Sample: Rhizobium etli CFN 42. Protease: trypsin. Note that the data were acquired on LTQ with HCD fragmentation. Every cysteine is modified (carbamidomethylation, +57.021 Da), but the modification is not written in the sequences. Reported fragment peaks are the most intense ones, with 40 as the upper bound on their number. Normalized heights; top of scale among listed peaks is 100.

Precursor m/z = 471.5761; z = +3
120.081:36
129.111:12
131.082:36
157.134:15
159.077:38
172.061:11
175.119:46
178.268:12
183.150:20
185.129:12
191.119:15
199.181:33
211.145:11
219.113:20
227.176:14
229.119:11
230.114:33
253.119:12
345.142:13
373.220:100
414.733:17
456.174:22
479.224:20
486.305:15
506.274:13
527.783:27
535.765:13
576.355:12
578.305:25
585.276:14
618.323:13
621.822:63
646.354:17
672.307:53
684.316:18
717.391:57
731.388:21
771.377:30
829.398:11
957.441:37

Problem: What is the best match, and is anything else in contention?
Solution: SAALLN(+0.98)AVSGTHDR, near certain

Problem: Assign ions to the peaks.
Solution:
  131.08 a2
  159.08 b2
  175.12 y1
  230.11 b3
  479.22 y9^2
  535.77 y10^2
  585.28 y5
  672.31 y6
  771.38 y7
  957.44 y9

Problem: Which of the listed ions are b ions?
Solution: b2 and b3.

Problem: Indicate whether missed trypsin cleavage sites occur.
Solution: None present.

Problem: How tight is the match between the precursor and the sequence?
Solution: A theoretical m/z of 471.5758 puts the error at +0.6 ppm.

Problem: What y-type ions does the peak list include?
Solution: y1, y5, y6, y7, y9 and y10.